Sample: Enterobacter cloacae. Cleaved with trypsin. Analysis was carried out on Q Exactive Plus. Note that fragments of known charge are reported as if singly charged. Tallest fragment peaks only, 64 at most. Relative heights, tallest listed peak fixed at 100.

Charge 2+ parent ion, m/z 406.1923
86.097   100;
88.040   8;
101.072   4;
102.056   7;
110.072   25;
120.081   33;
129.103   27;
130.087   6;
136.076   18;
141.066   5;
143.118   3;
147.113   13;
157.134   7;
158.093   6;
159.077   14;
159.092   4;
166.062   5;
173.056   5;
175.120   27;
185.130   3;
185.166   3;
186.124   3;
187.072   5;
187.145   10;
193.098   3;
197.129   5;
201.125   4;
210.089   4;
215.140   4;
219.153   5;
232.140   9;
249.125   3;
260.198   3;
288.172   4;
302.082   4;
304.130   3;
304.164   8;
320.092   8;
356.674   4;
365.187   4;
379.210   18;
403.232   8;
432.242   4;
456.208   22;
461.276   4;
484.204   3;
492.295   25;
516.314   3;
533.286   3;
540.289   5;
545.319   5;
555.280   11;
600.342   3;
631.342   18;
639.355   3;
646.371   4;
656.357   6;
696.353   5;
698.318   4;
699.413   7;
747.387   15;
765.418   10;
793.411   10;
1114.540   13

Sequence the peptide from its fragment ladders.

Since the precursor at m/z 406.1923 has charge 2+, its neutral mass is 810.370 Da.

Reading the y ions from the C-terminus, with water plus a proton (19.018) as the start:
y1 175.120: +156.102 = R
y2 232.140: +57.020 = G
y3 379.210: +147.070 = F
y4 492.295: +113.085 = L/I
y6 696.353: +204.058 = a gap that may be G + M(+15.99) (this step gives no order)
From: last y ion; to: whole peptide (MH+); difference: 115.02 = D

b series, N-terminal residue first, counted from a proton (1.007):
b2 173.056: +172.049 = a gap that may be D + G (this step gives no order)
b3 320.092: +147.036 = M(+15.99)

The complement of y 696.353 lies 57.02 from b 173.056: G

The matched peptide reads DGM(ox)LFGR and has a calculated mass of 810.369 Da. Telling L from I takes more than these masses.

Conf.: secure
Ion assignments: 86.097: immonium L/I, 120.081: immonium F, 175.120: y1, 492.295: y4, 379.210: y3, 232.140: y2, 320.092: b3, 88.040: a1, 158.093: y1-NH3, 696.353: y6, 173.056: b2, 302.082: b3-H2O